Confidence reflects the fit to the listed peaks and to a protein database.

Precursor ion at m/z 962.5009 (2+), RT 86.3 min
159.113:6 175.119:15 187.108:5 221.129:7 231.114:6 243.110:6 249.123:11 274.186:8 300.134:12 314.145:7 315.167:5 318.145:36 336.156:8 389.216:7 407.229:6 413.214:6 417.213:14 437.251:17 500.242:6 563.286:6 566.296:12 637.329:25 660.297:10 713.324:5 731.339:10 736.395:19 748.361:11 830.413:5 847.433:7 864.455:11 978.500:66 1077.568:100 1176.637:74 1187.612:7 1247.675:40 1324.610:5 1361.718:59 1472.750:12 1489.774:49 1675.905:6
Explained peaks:
  175.119 y1 +R
  274.186 y2 +V
  437.251 y3 +Y
  566.296 y4 +E
  637.329 y5 +A
  736.395 y6 +V
  864.455 y7 +Q
  978.500 y8 +N
  1077.568 y9 +V
  1176.637 y10 +V
  1247.675 y11 +A
  1361.718 y12 +N
  1489.774 y13 +Q
  249.123 b2 +FT
  336.156 b3 +S
  563.286 b5 +VQ
  748.361 b7 +NA
  847.433 b8 +V
  1472.750 y13-NH3
  231.114 b2-H2O
  318.145 b3-H2O
  417.213 b4-H2O
  660.297 b6-NH3
  731.339 b7-NH3
  830.413 b8-NH3
  221.129 a2
  159.113 int. SV-CO
  187.108 int. SV
  243.110 int. QN
  314.145 int. QNA
  315.167 int. SVQ
  413.214 int. VQNA
Potential peptides: {"FTSVQNAVVNQVAEYVR": 0.99}
Mods: none
Chemical formula: C85H134N24O27
Error: +1.2 ppm
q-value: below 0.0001
Protein match: Endonuclease (Pden_2088, A1B3T6)
Protein positions: 467-483
Order taken from the database: F1-T2

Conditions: Source organism: Paracoccus denitrificans SD1. Recorded for this sample: material: cells. Proteins were cut into peptides with trypsin. Spectra were acquired by HCD fragmentation; the instrument was Orbitrap Exploris 480.